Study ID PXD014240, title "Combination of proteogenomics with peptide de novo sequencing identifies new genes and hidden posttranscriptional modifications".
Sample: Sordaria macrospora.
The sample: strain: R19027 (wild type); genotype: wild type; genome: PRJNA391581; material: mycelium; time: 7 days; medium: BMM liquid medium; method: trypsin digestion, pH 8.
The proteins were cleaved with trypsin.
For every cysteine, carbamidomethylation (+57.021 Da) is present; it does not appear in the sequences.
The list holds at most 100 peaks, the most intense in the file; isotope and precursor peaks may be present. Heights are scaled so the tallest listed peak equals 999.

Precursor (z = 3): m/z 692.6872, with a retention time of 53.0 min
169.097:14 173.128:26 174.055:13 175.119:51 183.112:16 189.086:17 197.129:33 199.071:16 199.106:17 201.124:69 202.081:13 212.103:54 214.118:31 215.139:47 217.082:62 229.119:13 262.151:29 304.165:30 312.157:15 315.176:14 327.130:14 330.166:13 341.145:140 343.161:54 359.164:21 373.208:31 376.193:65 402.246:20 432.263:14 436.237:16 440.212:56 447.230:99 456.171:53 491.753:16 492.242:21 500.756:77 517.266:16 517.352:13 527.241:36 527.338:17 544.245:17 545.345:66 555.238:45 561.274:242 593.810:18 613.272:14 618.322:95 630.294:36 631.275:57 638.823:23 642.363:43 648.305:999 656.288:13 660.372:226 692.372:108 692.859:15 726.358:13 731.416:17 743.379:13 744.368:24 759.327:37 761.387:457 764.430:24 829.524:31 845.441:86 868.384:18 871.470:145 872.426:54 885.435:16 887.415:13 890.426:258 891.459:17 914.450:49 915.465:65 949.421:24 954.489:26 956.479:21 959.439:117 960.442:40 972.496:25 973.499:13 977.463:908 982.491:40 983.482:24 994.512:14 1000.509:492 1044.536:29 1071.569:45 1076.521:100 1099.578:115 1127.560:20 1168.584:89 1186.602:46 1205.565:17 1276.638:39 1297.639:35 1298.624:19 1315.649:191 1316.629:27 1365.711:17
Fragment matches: 173.128 = internal IS-CO | 175.119 = y_1 | 183.112 = internal IS-H2O | 189.086 = internal SE-CO | 199.071 = internal SE-H2O | 201.124 = internal IS | 202.081 = internal SN | 212.103 = internal PN | 217.082 = internal SE | 229.119 = internal LD | 262.151 = y_2 | 304.165 = internal IW[Trp->Kynurenin] | 312.157 = internal SEI-H2O | 327.130 = internal DPN | 330.166 = internal SEI | 341.145 = internal PNE | 343.161 = internal NEV | 359.164 = y_3-NH3 | 376.193 = y_3 | 432.263 = b_3 | 436.237 = b_7^2 | 440.212 = internal LDPN | 447.230 = y_4 | 456.171 = internal DPNE | 491.753 = b_8-H2O^2 | 492.242 = b_8-NH3^2 | 500.756 = b_8^2 | 517.352 = a_4 | 527.338 = b_4-H2O | 544.245 = y_5-NH3 | 545.345 = b_4 | 561.274 = y_5 | 593.810 = b_10^2 | 630.294 = y_6-H2O | 631.275 = y_6-NH3 | 642.363 = b_5-H2O | 648.305 = y_6 | 656.288 = internal PNEVSE | 660.372 = b_5 | 743.379 = y_7-H2O | 744.368 = y_7-NH3 | 761.387 = y_7 | 871.470 = b_7 | 872.426 = y_8-H2O | 890.426 = y_8 | 977.463 = y_9 | 982.491 = b_8-H2O | 1000.509 = b_8 | 1076.521 = y_10 | 1099.578 = b_9 | 1168.584 = b_10-H2O | 1186.602 = b_10 | 1205.565 = y_11 | 1297.639 = b_11-H2O | 1298.624 = b_11-NH3 | 1315.649 = b_11
Best hit: KIW[Trp->Kynurenin]LDPNEVSEISNANSR
Confidence: fairly confident, 85%
PTMs: oxidation to kynurenine on W3 | Elemental formula: C88H142N26O32 | Monoisotopic mass: 2075.0283 Da | Error: +5.5 ppm | Bonds covered: 14 of 17 | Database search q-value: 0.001 | Organism: Sordaria macrospora | Neutral mass: 2075.040 Da | Order taken from the database: K1-W3, P6-N7